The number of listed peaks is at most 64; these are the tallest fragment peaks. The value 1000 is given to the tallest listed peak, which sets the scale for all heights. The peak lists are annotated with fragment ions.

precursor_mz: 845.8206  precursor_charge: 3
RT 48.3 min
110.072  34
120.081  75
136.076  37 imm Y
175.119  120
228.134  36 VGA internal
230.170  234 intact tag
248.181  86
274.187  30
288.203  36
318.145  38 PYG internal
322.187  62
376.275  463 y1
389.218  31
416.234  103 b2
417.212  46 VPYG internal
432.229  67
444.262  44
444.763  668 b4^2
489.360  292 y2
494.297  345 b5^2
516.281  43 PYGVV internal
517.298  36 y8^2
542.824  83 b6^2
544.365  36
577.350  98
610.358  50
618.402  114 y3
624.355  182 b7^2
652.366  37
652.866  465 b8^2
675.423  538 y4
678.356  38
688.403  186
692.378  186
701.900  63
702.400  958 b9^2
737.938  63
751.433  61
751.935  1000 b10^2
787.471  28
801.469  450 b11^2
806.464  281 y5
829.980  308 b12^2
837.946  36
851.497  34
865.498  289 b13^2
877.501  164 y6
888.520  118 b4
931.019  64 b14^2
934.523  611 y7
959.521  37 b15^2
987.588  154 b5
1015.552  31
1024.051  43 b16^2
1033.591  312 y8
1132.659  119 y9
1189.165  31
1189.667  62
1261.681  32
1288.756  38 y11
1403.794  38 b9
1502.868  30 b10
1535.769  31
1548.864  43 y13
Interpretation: [TMT6plex]-ADK[TMT6plex]DVPYGVVVGAMGEIK[TMT6plex] (confident)
Mods: a TMT 6/10/11-plex tag on the N-terminus, a TMT 6/10/11-plex tag on K3 and a TMT 6/10/11-plex tag on K18 | Calculated mass: 2534.4387 Da | Precursor mass error: +0.5 ppm | Backbone bonds with an ion: 15 of 17 | Residues whose order the peaks leave open: A1-D2, K3-D4

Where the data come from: The sample analysed here came from Oceanidesulfovibrio marinus. Sample details: run type: fraction series; strain: CS1; material: cells. The peptides result from digestion with trypsin. MS2 spectra: HCD, acquired on Q Exactive Plus.